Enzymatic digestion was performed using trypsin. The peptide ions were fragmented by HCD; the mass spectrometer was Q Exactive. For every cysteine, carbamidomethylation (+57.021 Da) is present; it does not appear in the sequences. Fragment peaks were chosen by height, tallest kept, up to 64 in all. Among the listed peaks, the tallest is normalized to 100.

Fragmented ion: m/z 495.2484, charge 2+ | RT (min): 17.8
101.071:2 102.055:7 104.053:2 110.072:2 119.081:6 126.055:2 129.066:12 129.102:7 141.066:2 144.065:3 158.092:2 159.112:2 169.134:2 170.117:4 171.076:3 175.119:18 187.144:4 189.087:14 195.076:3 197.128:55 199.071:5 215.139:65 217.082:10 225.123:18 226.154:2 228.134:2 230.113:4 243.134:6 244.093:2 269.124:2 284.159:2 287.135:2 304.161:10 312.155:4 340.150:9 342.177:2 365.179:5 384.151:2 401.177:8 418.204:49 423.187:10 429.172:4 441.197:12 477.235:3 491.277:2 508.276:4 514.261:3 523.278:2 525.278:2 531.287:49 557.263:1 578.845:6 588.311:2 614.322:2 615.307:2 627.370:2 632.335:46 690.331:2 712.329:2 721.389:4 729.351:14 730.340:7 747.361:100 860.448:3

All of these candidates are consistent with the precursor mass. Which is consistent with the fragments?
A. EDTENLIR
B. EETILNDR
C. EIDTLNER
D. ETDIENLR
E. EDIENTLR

EIDTLNER, option C.

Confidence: 0.99
Peak identities: y6 (747.361), a2 (215.139), y4 (531.287), y3 (418.204), y5 (632.335), y1 (175.119), b2-H2O (225.123), y6-H2O (729.351), internal DT-CO (189.087), b4-H2O (441.197), internal DT (217.082), y2 (304.161), b3-H2O (340.150), y3-NH3 (401.177), a1 (102.055), y6-NH3 (730.340), b2 (243.134), y6-H2O^2+ (365.179), internal DT-H2O (199.071), y4-NH3 (514.261), y7 (860.448), y2-NH3 (287.135), y5-H2O (614.322), y5-NH3 (615.307), internal NE (244.093), internal LN (228.134), y1-NH3 (158.092)